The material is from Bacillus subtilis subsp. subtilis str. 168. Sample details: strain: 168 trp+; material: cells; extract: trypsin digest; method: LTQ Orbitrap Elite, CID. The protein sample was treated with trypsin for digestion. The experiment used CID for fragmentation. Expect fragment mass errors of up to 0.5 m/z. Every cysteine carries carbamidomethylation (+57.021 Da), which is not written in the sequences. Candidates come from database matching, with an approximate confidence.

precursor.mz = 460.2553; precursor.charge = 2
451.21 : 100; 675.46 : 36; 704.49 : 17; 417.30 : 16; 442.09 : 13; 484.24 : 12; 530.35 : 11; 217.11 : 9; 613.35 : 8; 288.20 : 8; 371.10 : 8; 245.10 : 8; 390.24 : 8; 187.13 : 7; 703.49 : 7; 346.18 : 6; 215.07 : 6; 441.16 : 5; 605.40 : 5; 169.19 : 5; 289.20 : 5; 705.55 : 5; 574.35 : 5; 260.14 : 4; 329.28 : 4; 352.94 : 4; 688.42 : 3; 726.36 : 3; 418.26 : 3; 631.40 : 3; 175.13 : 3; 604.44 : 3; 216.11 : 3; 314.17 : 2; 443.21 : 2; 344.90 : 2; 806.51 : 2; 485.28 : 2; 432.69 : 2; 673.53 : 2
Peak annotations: {"175.13": "y(1)+ +R", "289.20": "y(3)+ +GG", "390.24": "y(4)+ +T", "574.35": "y(6)+ +LA", "675.46": "y(7)+ +T", "806.51": "y(8)+ +M", "245.10": "b(2)+ +IM", "346.18": "b(3)+ +T", "530.35": "b(5)+ +LA", "631.40": "b(6)+ +T", "688.42": "b(7)+ +G", "215.07": "y(2)-NH3+", "613.35": "b(6)-H2O+", "217.11": "a(2)+", "451.21": "precursor-H2O++"}
Ranked matches: {"IMTLATGGR": 0.99}
PTMs: none; Precursor error: +0.4 ppm; Cleavages seen: 7 of 8; Protein match: Ribose import ATP-binding protein RbsA (rbsA, P36947); Protein's organism: Bacillus subtilis; Precursor neutral mass: 918.496 Da; Stretches of unproven order: L4-A5